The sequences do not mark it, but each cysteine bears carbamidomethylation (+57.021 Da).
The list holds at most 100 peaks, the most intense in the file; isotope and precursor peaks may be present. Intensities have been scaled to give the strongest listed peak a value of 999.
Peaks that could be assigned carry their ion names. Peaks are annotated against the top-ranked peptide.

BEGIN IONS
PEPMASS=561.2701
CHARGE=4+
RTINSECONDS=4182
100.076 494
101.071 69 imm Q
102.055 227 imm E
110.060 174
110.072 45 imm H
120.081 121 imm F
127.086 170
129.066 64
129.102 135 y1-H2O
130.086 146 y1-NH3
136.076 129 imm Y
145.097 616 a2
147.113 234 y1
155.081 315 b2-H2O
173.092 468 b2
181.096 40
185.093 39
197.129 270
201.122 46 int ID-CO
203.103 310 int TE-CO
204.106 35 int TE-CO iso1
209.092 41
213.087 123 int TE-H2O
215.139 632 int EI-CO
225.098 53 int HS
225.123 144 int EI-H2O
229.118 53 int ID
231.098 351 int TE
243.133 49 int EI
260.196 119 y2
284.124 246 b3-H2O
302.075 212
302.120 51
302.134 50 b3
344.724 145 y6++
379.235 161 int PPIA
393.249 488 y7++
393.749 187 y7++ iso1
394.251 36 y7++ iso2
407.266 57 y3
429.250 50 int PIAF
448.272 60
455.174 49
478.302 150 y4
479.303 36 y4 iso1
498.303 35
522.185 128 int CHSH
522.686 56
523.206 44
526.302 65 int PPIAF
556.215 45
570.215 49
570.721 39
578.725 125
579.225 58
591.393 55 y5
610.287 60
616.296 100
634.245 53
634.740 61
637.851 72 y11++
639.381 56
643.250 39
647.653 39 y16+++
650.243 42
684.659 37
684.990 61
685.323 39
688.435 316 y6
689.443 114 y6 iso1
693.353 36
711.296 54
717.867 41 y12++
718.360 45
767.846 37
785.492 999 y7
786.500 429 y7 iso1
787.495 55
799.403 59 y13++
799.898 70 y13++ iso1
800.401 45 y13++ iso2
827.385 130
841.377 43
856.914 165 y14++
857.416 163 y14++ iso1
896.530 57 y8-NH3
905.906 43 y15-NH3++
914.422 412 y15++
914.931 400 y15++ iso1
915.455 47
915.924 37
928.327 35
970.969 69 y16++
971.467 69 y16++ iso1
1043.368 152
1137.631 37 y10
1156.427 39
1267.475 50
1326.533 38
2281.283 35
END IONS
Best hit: ATEIDDYCHSHQPPIAFIK
ID confidence: high
Mods: only the fixed ones
Elemental formula: C100H148N26O31S
Precursor error: -0.5 ppm
Matched intensity: 74%
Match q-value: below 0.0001
Observed mass: 2241.051 Da

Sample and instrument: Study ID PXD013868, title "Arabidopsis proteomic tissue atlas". The sample was sourced from Arabidopsis thaliana. Conditions of this sample: strain: Columbia-0; genotype: wild type. Protein cleavage by trypsin. Fragmentation by HCD; spectra measured on Q Exactive HF.